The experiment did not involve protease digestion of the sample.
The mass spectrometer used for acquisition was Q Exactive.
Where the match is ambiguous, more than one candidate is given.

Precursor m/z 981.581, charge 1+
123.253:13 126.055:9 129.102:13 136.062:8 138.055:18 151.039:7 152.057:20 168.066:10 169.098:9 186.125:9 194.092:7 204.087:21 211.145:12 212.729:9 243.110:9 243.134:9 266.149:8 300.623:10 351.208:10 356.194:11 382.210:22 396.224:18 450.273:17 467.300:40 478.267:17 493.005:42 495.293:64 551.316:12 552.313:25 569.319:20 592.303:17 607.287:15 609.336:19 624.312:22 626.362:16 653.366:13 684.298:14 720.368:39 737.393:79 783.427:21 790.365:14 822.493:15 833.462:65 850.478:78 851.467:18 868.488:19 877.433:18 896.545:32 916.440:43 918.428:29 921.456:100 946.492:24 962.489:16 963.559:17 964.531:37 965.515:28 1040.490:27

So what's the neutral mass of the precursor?
Neutral mass: 980.574 Da; formula: (m/z − 1.00728) × 1.

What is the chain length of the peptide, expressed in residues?
10 residues in total.

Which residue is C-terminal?
It is leucine or isoleucine (L/I).

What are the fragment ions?
y9+ 868.488
b2+ +LP 211.145
b4+ +AN 396.224
b5+ +V 495.293
b6+ +G 552.313
b7+ +G 609.336
b8+ +Q 737.393
b9+ +I 850.478
y9-NH3+ 851.467
b5-NH3+ 478.267
b7-NH3+ 592.303
b8-NH3+ 720.368
a5+ 467.300
p-H2O+ 963.559
internal PA 169.098
internal GGQ 243.110
internal GGQI 356.194
internal PANV 382.210

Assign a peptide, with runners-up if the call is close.
1. LPANVGGQIL - 99%

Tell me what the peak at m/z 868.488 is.
The ion at m/z 868.488 is y9+, corresponding to the last 9 residues (PANVGGQIL), charge 1+.